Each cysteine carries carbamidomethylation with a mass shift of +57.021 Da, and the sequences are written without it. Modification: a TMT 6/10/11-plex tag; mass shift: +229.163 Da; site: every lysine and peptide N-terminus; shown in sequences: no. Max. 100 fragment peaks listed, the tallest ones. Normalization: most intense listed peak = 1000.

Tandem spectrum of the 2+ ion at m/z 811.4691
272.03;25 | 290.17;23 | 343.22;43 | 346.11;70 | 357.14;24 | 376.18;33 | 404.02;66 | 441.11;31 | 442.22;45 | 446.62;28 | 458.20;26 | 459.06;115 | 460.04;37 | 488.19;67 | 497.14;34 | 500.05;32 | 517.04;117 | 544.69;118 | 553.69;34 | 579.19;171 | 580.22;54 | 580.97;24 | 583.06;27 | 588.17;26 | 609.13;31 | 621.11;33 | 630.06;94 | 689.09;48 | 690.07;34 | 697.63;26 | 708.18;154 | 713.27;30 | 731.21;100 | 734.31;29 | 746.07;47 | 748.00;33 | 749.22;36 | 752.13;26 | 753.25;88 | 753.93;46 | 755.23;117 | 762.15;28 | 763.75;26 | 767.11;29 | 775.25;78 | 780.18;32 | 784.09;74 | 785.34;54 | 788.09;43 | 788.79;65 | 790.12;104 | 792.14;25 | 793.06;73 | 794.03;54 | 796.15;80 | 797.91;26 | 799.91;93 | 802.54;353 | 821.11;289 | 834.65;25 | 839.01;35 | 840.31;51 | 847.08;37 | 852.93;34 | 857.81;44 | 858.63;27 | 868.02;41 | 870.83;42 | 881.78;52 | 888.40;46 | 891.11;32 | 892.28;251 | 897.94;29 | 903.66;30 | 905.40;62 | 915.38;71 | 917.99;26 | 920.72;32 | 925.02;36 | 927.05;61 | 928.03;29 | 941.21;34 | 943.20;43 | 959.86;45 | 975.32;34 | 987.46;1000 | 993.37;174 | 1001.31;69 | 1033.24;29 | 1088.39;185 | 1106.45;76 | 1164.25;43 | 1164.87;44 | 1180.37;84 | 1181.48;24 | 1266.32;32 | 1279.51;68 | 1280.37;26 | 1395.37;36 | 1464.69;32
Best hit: LVFGELIYPWR (probable, 90%)
Mods: only the fixed ones
Chemical formula: C78[13C]4H121N16[15N]O17
Bonds covered: 3 of 10
Protein's organism: Mus musculus
Peak assignments:
m/z 458.20: y3
m/z 734.31: y5
m/z 1180.37: y9
m/z 442.22: b2
m/z 888.40: b6
m/z 802.54: precursor-18^2
m/z 1181.48: y9 13C

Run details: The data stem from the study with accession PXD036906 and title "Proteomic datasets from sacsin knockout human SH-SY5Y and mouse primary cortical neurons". Sample species: Mus musculus. Digestion protease: trypsin. Fragmentation by CID. Low-resolution MS/MS; allow 0.5 m/z on fragment masses.